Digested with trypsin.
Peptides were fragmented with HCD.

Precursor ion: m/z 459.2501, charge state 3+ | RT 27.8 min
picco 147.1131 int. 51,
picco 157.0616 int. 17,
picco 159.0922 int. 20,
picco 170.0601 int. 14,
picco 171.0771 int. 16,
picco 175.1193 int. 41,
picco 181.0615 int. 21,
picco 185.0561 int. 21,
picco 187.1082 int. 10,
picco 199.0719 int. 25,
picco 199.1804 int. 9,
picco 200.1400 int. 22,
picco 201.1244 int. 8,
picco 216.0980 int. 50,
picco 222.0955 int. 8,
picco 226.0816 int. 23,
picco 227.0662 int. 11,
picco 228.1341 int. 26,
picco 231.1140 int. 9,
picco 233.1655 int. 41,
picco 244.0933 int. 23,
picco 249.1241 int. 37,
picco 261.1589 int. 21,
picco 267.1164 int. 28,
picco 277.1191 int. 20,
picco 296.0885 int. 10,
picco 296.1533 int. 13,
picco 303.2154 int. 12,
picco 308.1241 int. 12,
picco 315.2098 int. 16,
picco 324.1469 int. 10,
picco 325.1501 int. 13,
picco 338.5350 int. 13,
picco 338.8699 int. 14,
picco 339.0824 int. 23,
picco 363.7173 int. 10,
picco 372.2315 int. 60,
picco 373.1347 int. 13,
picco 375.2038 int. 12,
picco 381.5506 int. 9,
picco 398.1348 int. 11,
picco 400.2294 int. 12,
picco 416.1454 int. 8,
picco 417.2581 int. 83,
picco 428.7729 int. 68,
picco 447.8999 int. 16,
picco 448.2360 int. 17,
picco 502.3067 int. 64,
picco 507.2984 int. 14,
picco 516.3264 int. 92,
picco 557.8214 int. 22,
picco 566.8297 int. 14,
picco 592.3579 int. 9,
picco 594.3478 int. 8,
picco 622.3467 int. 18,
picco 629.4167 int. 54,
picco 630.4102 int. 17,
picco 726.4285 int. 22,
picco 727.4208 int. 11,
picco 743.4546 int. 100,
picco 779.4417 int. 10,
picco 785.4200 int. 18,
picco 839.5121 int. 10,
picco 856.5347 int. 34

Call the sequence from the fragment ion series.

The precursor sits at m/z 459.2501 with charge 3+, so the neutral mass is 1374.728 Da.

The y ladder begins at 19.018 (water plus a proton) and is read from the C-terminus:
y1 175.1193: +156.1015 = R
y2 303.2154: +128.0961 = K
y3 417.2581: +114.0427 = N
y4 516.3264: +99.0683 = V
y5 629.4167: +113.0903 = L/I
y6 743.4546: +114.0379 = N
y7 856.5347: +113.0801 = L/I
From the final y ion to the whole peptide (MH+): 519.20 = a gap that this step does not resolve

The b series goes from the N-terminus, and its starting value is a proton (1.007):
b2 244.0933: +243.0860 = a gap consistent with D + Q, or E + N, or G + W
b3 373.1347: +129.0414 = E

From b 373.1347, y 856.5347 and the neutral mass: 147.07 = F

The steps fix [243.0860]EFLNLVNKR, where a mass stands for residues that they leave open. L stands for leucine or isoleucine, which have the same mass.

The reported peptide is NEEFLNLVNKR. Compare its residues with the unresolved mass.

243.0860: NE, 243.086 by calculation
Peptide mass: 1374.726 Da (calculated).

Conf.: high
Identified fragments:
* 175.1193 = y1
* 200.1400 = internal LN-CO
* 216.0980 = a2
* 226.0816 = b2-H2O
* 227.0662 = b2-NH3
* 228.1341 = internal LN
* 233.1655 = internal FL-CO
* 244.0933 = b2
* 249.1241 = internal EF-CO
* 261.1589 = internal FL
* 277.1191 = internal EF
* 303.2154 = y2
* 315.2098 = y5++
* 363.7173 = y6-NH3++
* 372.2315 = y6++
* 373.1347 = b3
* 375.2038 = internal FLN
* 400.2294 = y3-NH3
* 417.2581 = y3
* 428.7729 = y7++
* 502.3067 = y8++
* 516.3264 = y4
* 557.8214 = y9-H2O++
* 566.8297 = y9++
* 622.3467 = y10-H2O++
* 629.4167 = y5
* 726.4285 = y6-NH3
* 743.4546 = y6
* 839.5121 = y7-NH3
* 856.5347 = y7